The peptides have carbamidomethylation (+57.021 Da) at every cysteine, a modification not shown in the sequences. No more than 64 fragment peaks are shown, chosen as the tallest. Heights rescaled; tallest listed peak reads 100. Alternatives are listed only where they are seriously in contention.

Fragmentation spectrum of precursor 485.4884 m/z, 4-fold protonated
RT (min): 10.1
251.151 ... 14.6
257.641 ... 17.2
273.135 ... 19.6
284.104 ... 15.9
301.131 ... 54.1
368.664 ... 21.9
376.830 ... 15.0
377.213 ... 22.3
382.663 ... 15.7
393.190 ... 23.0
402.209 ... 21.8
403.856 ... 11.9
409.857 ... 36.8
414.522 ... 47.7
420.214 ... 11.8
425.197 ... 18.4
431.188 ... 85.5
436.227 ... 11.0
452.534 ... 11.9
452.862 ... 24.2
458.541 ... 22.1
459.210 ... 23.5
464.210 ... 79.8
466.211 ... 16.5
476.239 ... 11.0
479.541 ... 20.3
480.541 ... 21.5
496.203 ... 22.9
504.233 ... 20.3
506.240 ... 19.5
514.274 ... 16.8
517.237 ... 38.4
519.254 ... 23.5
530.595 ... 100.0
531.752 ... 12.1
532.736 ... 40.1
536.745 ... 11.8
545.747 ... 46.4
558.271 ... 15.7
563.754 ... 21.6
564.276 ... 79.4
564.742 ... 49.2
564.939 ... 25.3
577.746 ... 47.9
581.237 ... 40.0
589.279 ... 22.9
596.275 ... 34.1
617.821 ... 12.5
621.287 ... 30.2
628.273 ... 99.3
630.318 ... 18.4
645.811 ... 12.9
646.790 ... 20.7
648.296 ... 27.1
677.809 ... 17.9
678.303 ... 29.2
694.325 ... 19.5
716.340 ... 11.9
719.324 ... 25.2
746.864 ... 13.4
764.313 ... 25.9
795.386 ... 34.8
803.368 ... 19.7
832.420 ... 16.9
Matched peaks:
530.595 → y13(3+)
564.276 → y14(3+)
545.747 → b9-17(2+)
795.386 → y13(2+)
648.296 → y5
719.324 → y6
519.254 → y4
832.420 → y7
746.864 → y12(2+)
617.821 → y10(2+)
476.239 → y8-18(2+)
Candidate: TFTPEEHKHLAESQER, probability 99%
Mods: none | Precursor error: +0.7 ppm | Bond coverage: 8 of 15 | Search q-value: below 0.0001 | Protein match: Ferritin (MXAN_5416, Q1D1B0) | Observed mass: 1937.924 Da | Order not shown by the fragments: T1-F2, H7-H9, S13-R16

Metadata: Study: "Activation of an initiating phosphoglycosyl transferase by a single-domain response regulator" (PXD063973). Sample species: Myxococcus xanthus DK 1622. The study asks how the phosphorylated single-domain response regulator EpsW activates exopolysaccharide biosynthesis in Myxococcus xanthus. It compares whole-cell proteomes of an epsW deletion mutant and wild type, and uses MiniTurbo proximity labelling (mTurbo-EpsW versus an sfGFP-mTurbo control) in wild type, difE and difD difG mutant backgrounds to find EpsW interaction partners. Conditions of this sample: strain: DK1622 background; material: cells. Proteolytic enzyme: trypsin. Precursors were fragmented using HCD; instrument: Orbitrap Exploris 480.